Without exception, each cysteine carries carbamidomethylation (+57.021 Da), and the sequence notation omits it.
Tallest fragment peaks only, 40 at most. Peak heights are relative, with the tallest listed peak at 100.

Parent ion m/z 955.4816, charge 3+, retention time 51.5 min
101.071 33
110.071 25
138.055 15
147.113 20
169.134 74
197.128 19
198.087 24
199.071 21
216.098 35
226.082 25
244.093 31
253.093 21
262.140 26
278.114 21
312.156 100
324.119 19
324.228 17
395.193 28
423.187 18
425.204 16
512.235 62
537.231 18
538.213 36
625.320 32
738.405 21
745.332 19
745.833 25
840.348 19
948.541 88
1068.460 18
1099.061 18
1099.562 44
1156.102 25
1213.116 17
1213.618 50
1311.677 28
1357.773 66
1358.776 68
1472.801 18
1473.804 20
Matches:
  QS[+27.9949]PVDIDTATAQHDPALQPLLISYDK, 30%
  [+27.9949]-QSPVDIDTATAQHDPALQPLLISYDK, 5%
  something unlisted, 65%
Precursor neutral mass: 2863.423 Da
Explained peaks for the leading candidate: {"101.071": "a1", "110.071": "imm H", "147.113": "y1", "169.134": "int PV-CO", "197.128": "int PV", "216.098": "a2", "226.082": "b2-H2O", "244.093": "b2", "253.093": "int HD", "262.140": "y2", "312.156": "int S[+27.9949]PV", "324.119": "b3-NH3", "324.228": "int PLL", "423.187": "b4-NH3", "425.204": "y3", "512.235": "y4", "537.231": "b5-H2O", "538.213": "b5-NH3", "625.320": "y5", "738.405": "y6", "745.332": "b14-H2O²⁺", "745.833": "b14-H2O²⁺ isotope", "948.541": "y8", "1099.061": "y20²⁺", "1099.562": "y20²⁺ isotope", "1213.116": "y22²⁺", "1357.773": "y12", "1358.776": "y12 isotope", "1472.801": "y13", "1473.804": "y13 isotope"}

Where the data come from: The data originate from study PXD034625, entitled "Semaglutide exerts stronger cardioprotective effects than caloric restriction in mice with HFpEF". The sample comes from Mus musculus. Aged female mice were fed a high-fat diet with angiotensin II infusion to model HFpEF, then treated with semaglutide, vehicle or pair feeding, and compared with chow controls. Left ventricle and plasma proteomes were measured. Sample conditions: material: blood plasma. Digested with trypsin. The fragments were produced by HCD.